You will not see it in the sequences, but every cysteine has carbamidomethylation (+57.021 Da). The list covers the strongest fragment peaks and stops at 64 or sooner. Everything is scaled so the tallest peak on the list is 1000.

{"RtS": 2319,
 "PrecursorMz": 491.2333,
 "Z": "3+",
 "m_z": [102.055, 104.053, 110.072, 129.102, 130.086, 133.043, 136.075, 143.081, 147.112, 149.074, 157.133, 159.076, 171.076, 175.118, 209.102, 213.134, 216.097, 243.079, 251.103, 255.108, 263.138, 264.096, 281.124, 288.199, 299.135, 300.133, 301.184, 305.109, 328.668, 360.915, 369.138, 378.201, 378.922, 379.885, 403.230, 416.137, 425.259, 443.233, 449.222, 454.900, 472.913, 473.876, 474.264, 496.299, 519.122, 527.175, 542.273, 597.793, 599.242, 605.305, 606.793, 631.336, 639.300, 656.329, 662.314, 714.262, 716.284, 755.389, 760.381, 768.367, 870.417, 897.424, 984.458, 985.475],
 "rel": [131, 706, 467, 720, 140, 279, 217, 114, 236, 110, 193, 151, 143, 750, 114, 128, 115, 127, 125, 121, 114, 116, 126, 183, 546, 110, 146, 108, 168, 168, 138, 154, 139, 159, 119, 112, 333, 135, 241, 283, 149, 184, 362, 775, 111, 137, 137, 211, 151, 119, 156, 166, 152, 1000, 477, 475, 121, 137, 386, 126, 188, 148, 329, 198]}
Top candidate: MQEVSHEEVIDR
Chance of being right: 0.99
Alternatives: none found
Precursor error: +0.5 ppm; Explained intensity: 29%; Backbone bonds with an ion: 8 of 11; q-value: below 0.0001; Protein: Putative phosphoesterase BATR1942_03595 (BATR1942_03595, A0ABM5LUZ7); Protein positions: 136-147; Taxon: Bacillus atrophaeus; Observed mass: 1470.678 Da; Residues the ladder does not order: M1-Q2, E8-V9, I10-D11
Fragment matches: [(102.055, "immonium E"), (104.053, "immonium M"), (110.072, "immonium H"), (175.118, "y1"), (243.079, "b2-NH3"), (403.230, "y3"), (449.222, "y7++"), (542.273, "y9++"), (597.793, "y10-H2O++"), (606.793, "y10++"), (631.336, "y5"), (662.314, "y11-NH3++"), (760.381, "y6"), (984.458, "y8")]

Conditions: The sample was prepared from Bacillus atrophaeus ATCC 9372. Recorded for this sample: strain: ATCC 9372; material: spores; extract: SDS-PAGE single band, trypsin digest. Enzyme used for proteolysis: trypsin. Mass spectrometer: Q Exactive HF.